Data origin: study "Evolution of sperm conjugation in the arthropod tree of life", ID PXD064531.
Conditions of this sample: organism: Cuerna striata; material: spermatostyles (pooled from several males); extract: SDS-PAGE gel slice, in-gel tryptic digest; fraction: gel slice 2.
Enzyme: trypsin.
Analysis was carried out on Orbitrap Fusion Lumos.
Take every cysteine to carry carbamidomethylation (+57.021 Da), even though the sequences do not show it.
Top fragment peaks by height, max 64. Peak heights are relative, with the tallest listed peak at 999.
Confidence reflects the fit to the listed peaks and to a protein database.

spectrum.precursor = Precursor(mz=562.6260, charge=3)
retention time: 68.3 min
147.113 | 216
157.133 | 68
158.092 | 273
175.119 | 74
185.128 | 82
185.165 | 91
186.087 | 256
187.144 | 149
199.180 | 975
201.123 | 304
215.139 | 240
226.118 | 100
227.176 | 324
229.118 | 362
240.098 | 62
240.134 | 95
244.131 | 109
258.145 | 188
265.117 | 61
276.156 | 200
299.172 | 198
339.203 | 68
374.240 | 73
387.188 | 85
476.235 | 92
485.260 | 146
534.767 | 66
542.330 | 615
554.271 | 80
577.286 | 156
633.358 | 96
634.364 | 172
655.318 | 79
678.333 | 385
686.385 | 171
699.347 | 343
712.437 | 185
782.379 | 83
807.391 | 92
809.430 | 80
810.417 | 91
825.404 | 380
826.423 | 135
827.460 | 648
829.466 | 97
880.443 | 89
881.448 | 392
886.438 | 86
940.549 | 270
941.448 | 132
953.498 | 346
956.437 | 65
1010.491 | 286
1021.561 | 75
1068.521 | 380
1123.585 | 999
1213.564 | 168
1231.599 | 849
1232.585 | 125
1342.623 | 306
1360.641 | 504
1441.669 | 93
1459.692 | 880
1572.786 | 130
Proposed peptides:
#1 LIVEYDKFTTAEEK | 99%
Modifications: none
Molecular formula: C77H120N16O26
Monoisotopic mass: 1684.8560 Da
Precursor error: +0.1 ppm
Bond coverage: 12 of 13
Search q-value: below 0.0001
Order taken from the database: A11-E12
Annotation: 147.113 -> y1, 199.180 -> a2, 201.123 -> internal VE-CO, 227.176 -> b2, 229.118 -> internal VE, 244.131 -> internal DK, 258.145 -> y2-H2O, 276.156 -> y2, 387.188 -> y3-H2O, 476.235 -> y4, 534.767 -> y9^2, 577.286 -> y5, 678.333 -> y6, 807.391 -> y7-H2O, 825.404 -> y7, 953.498 -> y8, 1068.521 -> y9, 1213.564 -> y10-H2O, 1231.599 -> y10, 1342.623 -> y11-H2O, 1360.641 -> y11, 1441.669 -> y12-H2O, 1459.692 -> y12, 1572.786 -> y13